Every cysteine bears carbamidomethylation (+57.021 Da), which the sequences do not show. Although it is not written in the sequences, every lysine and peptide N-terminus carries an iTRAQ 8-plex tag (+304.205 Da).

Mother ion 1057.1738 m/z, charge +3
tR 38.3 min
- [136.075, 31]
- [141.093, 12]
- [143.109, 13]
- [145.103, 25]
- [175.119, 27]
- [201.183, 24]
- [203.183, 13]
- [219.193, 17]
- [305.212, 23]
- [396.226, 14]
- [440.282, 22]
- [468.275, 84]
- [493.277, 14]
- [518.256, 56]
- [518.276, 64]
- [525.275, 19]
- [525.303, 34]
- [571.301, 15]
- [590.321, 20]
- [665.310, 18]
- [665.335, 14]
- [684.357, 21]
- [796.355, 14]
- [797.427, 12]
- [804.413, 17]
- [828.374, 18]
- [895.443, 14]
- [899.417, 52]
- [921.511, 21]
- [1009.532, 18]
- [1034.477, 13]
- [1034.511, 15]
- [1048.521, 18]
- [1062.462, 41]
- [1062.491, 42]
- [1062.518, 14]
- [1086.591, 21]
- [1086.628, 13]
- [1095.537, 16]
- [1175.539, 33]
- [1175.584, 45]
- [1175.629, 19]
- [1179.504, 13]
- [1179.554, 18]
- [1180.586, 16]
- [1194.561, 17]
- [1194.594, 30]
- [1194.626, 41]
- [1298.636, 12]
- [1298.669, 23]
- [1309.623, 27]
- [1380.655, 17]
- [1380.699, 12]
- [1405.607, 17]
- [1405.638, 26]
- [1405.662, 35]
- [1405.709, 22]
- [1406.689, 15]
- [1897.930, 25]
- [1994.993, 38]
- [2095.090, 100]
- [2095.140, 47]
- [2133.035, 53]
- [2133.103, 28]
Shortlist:
1. GGMDYAYIPPPGLQPEPGYGYAPNQGR	very likely
Modified residues: only the fixed ones
Chemical formula: C137[13C]7H209N36[15N]O42S
Calculated mass: 3168.5282 Da
Precursor error: -9.0 ppm
Share of listed intensity explained: 24%
Backbone bonds with an ion: 10 of 26
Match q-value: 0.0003
Protein: LIM zinc-binding domain-containing protein (LPP, A0ABI8AAJ6)
Residues: 294-320
Protein's organism: Felis catus
Neutral mass: 3168.500 Da
Order taken from the database: G1-D4, P10-Q14, P15-E16, P17-A22, P23-G26
Fragment matches: [(136.08, "immonium Y"), (175.12, "y1"), (305.21, "cleaved tag"), (396.23, "int. PGLQ"), (493.28, "int. PPGLQ"), (571.30, "y5"), (665.34, "b4"), (828.37, "b5"), (899.42, "b6"), (1062.49, "b7"), (1175.58, "b8"), (1179.55, "y11"), (1405.64, "y13"), (1897.93, "y18"), (1994.99, "y19")]

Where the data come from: The sample was obtained from Felis catus. The digest was prepared with trypsin. The mass spectrometer used for acquisition was TripleTOF 5600.